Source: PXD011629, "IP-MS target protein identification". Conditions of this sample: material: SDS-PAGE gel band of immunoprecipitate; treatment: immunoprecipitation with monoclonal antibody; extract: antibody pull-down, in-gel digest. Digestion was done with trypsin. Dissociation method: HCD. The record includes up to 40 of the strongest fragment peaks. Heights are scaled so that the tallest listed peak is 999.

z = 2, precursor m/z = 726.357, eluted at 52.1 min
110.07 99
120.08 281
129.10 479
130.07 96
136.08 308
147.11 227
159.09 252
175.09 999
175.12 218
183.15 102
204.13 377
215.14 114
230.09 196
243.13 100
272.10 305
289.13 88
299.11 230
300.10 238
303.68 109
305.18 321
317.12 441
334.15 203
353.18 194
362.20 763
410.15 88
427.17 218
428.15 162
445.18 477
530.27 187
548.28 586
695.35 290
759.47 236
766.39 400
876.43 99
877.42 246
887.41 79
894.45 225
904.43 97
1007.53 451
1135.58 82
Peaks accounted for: 147.11 y(1), 204.13 y(2), 305.18 y(3), 362.20 y(4), 548.28 y(5), 695.35 y(6), 766.39 y(7), 894.45 y(8), 1007.53 y(9), 1135.58 y(10), 317.12 b(2), 445.18 b(3), 904.43 b(7), 129.10 y(1)-H2O, 530.27 y(5)-H2O, 876.43 y(8)-H2O, 877.42 y(8)-NH3, 299.11 b(2)-H2O, 300.10 b(2)-NH3, 427.17 b(3)-H2O, 428.15 b(3)-NH3, 887.41 b(7)-NH3, 175.09 a(1), 289.13 a(2), 120.08 Imm-F, 159.09 Imm-W
Likeliest peptide: W[Oxidation]NQLQAFWGTGK
Confidence in the match: fair
Observed mass: 1450.699 Da